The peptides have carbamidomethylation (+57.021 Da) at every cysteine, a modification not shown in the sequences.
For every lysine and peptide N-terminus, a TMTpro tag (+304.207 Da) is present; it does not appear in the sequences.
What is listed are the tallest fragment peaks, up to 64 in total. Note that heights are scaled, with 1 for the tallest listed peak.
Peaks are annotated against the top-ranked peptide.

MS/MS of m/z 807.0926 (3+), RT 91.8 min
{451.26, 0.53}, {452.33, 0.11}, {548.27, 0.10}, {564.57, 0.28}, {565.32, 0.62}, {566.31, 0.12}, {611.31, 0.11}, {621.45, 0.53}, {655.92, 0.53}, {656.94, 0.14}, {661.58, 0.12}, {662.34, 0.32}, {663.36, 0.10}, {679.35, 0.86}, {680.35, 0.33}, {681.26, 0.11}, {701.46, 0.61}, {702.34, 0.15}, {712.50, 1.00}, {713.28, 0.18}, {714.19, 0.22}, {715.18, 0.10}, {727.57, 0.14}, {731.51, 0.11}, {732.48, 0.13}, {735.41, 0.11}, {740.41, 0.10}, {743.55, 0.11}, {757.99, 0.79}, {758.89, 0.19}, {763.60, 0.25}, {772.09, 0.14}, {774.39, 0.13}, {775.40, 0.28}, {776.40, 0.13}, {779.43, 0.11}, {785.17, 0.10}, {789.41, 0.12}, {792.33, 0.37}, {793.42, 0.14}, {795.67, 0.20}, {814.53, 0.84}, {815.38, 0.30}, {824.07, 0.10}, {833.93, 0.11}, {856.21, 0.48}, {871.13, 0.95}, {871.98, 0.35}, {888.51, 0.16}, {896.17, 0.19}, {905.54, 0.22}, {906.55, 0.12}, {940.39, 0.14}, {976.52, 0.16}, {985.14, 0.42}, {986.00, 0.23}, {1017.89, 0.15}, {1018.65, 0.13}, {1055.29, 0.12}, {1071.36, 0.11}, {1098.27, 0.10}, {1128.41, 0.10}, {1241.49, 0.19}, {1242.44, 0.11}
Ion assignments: 451.26 [y1 +K]; 565.32 [y2 +N]; 679.35 [y3 +N]; 792.33 [y4 +I]; 905.54 [y5 +I]; 1018.65 [y6 +I]; 740.41 [y10++]; 940.39 [b5]; 1071.36 [b6 +M]; 1128.41 [b7 +G]; 1241.49 [b8 +L]; 621.45 [b8++]; 701.46 [b9++ +C]; 757.99 [b10++ +I]; 814.53 [b11++ +I]; 871.13 [b12++ +I]; 985.14 [b14++ +NN]; 548.27 [y2-NH3]; 662.34 [y3-NH3]; 774.39 [y4-H2O]; 775.40 [y4-NH3]; 888.51 [y5-NH3]; 452.33 [y1 13C]; 566.31 [y2 13C]; 663.36 [y3-NH3 13C]; 680.35 [y3 13C]; 776.40 [y4-NH3 13C]; 793.42 [y4 13C]; 906.55 [y5 13C]; 1242.44 [b8 13C]
Proposed sequence: MDYPEMGLCIIINNK [0.99]
Mods: only the fixed ones
Molecular formula: C94[13C]14H177N21[15N]4O30S3
Precursor error: -1.9 ppm
Explained intensity: 58%
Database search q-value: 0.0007
Organism: Homo sapiens
Neutral mass: 2418.256 Da
Order taken from the database: M1-E5

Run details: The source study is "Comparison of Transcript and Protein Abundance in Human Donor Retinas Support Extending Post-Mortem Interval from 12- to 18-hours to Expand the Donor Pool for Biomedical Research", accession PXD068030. The sample was sourced from Homo sapiens. Recorded for this sample: material: retina (macular punch inferior to fovea); mixed in multiplex: post-mortem interval 12 h and 18 h, 7 donors; fraction: high pH fraction 31% acetonitrile. The proteins had been digested by trypsin. The spectra come from Orbitrap Eclipse, and fragmentation was by CID. Fragment masses are of low resolution, good to about 0.5 m/z.